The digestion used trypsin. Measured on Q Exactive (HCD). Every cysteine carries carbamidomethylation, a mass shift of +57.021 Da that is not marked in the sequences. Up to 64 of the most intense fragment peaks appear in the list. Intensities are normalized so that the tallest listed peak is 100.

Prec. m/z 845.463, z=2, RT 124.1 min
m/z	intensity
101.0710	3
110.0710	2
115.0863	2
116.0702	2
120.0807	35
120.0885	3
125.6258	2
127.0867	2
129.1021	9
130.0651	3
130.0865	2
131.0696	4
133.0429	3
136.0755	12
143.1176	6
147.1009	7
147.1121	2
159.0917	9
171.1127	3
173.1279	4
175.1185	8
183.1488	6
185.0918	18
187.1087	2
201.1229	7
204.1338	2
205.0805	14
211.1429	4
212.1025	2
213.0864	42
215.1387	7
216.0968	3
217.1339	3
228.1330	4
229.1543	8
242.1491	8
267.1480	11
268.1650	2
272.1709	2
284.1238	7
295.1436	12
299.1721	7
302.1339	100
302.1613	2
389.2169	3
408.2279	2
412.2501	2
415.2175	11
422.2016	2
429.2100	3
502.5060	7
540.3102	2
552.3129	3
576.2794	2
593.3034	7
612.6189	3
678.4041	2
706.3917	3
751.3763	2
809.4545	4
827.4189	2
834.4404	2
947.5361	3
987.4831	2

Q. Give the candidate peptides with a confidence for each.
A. FFLQGIQLNTILPDA
Match confidence: confident
Alternative assignments: none found

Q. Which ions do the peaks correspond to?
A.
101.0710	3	imm Q
110.0710	2	?
115.0863	2	?
116.0702	2	?
120.0807	35	imm F
120.0885	3	?
125.6258	2	?
127.0867	2	?
129.1021	9	?
130.0651	3	?
130.0865	2	?
131.0696	4	?
133.0429	3	?
136.0755	12	?
143.1176	6	internal GI-CO
147.1009	7	?
147.1121	2	?
159.0917	9	?
171.1127	3	internal GI
173.1279	4	?
175.1185	8	?
183.1488	6	internal LP-CO
185.0918	18	internal PD-CO
187.1087	2	?
201.1229	7	?
204.1338	2	?
205.0805	14	y2
211.1429	4	internal LP
212.1025	2	?
213.0864	42	internal PD
215.1387	7	internal TI
216.0968	3	internal NT
217.1339	3	?
228.1330	4	internal LN
229.1543	8	?
242.1491	8	internal LQ
267.1480	11	a2
268.1650	2	?
272.1709	2	?
284.1238	7	y3-H2O
295.1436	12	b2
299.1721	7	internal LQG
302.1339	100	y3
302.1613	2	?
389.2169	3	internal FLQ
408.2279	2	b3
412.2501	2	?
415.2175	11	y4
422.2016	2	?
429.2100	3	?
502.5060	7	?
540.3102	2	?
552.3129	3	?
576.2794	2	b5-NH3
593.3034	7	b5
612.6189	3	?
678.4041	2	?
706.3917	3	b6
751.3763	2	?
809.4545	4	?
827.4189	2	?
834.4404	2	b7
947.5361	3	b8
987.4831	2	?

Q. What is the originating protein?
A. Lysosome-associated membrane glycoprotein 1 (LAMP1, P11279, Homo sapiens), residues 299 to 313.

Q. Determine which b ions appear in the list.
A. b2, b3, b5, b6, b7 and b8.

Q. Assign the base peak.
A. m/z 302.1339 corresponds to y3, i.e. the last 3 residues (PDA), charge 1+.

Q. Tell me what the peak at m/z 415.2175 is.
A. m/z 415.2175: y4, the last 4 residues (LPDA), charge 1+.